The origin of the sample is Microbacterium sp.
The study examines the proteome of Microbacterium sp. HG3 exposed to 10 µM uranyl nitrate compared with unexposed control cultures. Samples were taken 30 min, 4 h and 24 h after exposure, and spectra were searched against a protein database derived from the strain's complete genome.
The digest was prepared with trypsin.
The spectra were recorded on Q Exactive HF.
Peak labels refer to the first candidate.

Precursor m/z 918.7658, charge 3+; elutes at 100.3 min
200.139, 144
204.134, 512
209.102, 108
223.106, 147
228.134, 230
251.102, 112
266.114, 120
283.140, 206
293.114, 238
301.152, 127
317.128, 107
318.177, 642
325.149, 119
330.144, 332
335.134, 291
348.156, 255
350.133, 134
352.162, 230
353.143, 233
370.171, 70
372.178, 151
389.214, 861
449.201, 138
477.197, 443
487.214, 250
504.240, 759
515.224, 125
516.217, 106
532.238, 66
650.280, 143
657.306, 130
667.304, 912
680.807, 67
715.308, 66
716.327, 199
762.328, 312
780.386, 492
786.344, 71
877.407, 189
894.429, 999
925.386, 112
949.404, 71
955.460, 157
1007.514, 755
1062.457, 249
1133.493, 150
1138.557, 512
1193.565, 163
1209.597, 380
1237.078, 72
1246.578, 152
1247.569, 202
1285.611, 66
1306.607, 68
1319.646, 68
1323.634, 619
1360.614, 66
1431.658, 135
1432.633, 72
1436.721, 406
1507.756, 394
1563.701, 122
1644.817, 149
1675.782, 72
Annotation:
y2 +GK 204.134
y3 +N 318.177
y4 +A 389.214
y5 +D 504.240
y6 +Y 667.304
y7 +L 780.386
y8 +N 894.429
y9 +L 1007.514
y10 +M 1138.557
y11 +A 1209.597
y12 +N 1323.634
y13 +L 1436.721
y14 +A 1507.756
y15 +H 1644.817
b3 +ANP 283.140
b4 +S 370.171
b13 1431.658
b13++ 716.327
y3-NH3 301.152
y5-NH3 487.214
y6-NH3 650.280
y6-H2O++ 325.149
y8-NH3 877.407
y12-NH3 1306.607
b3-NH3 266.114
b4-H2O 352.162
b4-NH3 353.143
b5-H2O 515.224
LN-CO internal 200.139
HA internal 209.102
SY-CO internal 223.106
LN internal 228.134
SY internal 251.102
YE internal 293.114
NAM internal 317.128
PSY-H2O internal 330.144
PSY internal 348.156
YEG internal 350.133
GLDY internal 449.201
PSYE internal 477.197
Suggested sequence: ANPSYEGLDYHALNAMLNLYDANGK
Reliability: 0.99
Other possibilities: none found
Modified residues: none
Molecular formula: C121H180N32O40S
Calculated monoisotopic mass: 2753.2755 Da
Mass error: +0.0 ppm
Matched intensity: 81%
Bond coverage: 16 of 24
Measured neutral mass: 2753.276 Da
Order taken from the database: A1-P3, Y5-Y10, G24-K25